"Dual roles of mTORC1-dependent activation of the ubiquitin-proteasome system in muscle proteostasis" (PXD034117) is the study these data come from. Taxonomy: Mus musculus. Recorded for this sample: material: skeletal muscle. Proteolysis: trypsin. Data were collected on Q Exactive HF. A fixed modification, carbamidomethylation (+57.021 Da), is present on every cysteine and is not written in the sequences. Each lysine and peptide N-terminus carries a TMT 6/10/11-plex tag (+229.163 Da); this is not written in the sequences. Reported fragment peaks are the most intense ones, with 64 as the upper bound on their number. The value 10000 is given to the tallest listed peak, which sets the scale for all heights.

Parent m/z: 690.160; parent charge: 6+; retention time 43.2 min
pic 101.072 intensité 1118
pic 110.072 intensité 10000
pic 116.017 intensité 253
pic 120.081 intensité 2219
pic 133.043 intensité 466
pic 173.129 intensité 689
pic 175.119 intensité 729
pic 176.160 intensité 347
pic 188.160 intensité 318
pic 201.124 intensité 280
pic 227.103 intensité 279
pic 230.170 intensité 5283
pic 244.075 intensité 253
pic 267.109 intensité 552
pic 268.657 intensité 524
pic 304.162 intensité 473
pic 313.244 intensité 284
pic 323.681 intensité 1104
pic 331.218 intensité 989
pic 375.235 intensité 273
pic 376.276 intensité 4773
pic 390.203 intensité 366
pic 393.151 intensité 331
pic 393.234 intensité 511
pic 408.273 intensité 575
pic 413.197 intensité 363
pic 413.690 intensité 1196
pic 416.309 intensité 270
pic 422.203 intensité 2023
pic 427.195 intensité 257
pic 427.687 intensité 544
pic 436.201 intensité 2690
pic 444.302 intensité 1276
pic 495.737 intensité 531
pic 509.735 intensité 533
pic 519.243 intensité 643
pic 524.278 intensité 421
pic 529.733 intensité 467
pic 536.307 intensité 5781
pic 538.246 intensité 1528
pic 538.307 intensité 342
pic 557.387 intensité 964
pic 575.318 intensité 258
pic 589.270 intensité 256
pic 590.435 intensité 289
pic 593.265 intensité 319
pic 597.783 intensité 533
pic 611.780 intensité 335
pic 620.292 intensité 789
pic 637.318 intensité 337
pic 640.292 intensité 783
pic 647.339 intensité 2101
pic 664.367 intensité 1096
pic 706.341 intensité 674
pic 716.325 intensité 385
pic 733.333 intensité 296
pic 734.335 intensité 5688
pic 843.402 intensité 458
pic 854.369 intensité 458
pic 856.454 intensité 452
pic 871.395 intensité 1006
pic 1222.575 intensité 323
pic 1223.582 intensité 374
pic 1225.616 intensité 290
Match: CETNHFGFGPEGCKPCDCHHEGSLSLQCK - very likely
Matched intensity: 75%
Protein: Laminin subunit gamma-1 (Lamc1, P02468)
Order not shown by the fragments: P10-L26
Ion assignments:
pic 101.072 intensité 1118 Q immonium
pic 110.072 intensité 10000 H immonium
pic 116.017 intensité 253 unassigned
pic 120.081 intensité 2219 F immonium
pic 133.043 intensité 466 C(cam) immonium
pic 173.129 intensité 689 SL-CO internal
pic 175.119 intensité 729 unassigned
pic 176.160 intensité 347 unassigned
pic 188.160 intensité 318 unassigned
pic 201.124 intensité 280 SL internal
pic 227.103 intensité 279 PE internal
pic 230.170 intensité 5283 intact tag
pic 244.075 intensité 253 unassigned
pic 267.109 intensité 552 HE internal
pic 268.657 intensité 524 y2^2
pic 304.162 intensité 473 unassigned
pic 313.244 intensité 284 unassigned
pic 323.681 intensité 1104 unassigned
pic 331.218 intensité 989 unassigned
pic 375.235 intensité 273 unassigned
pic 376.276 intensité 4773 y1
pic 390.203 intensité 366 b1
pic 393.151 intensité 331 unassigned
pic 393.234 intensité 511 unassigned
pic 408.273 intensité 575 unassigned
pic 413.197 intensité 363 unassigned
pic 413.690 intensité 1196 unassigned
pic 416.309 intensité 270 unassigned
pic 422.203 intensité 2023 unassigned
pic 427.195 intensité 257 b5-H2O^2
pic 427.687 intensité 544 b5-NH3^2
pic 436.201 intensité 2690 b5^2
pic 444.302 intensité 1276 unassigned
pic 495.737 intensité 531 unassigned
pic 509.735 intensité 533 b6^2
pic 519.243 intensité 643 b2
pic 524.278 intensité 421 unassigned
pic 529.733 intensité 467 b7-NH3^2
pic 536.307 intensité 5781 y2
pic 538.246 intensité 1528 b7^2
pic 538.307 intensité 342 unassigned
pic 557.387 intensité 964 unassigned
pic 575.318 intensité 258 GCK internal
pic 589.270 intensité 256 unassigned
pic 590.435 intensité 289 unassigned
pic 593.265 intensité 319 unassigned
pic 597.783 intensité 533 unassigned
pic 611.780 intensité 335 b8^2
pic 620.292 intensité 789 b3
pic 637.318 intensité 337 unassigned
pic 640.292 intensité 783 b9^2
pic 647.339 intensité 2101 y3-NH3
pic 664.367 intensité 1096 y3
pic 706.341 intensité 674 a4
pic 716.325 intensité 385 b4-H2O
pic 733.333 intensité 296 unassigned
pic 734.335 intensité 5688 b4
pic 843.402 intensité 458 a5
pic 854.369 intensité 458 b5-NH3
pic 856.454 intensité 452 unassigned
pic 871.395 intensité 1006 b5
pic 1222.575 intensité 323 unassigned
pic 1223.582 intensité 374 unassigned
pic 1225.616 intensité 290 unassigned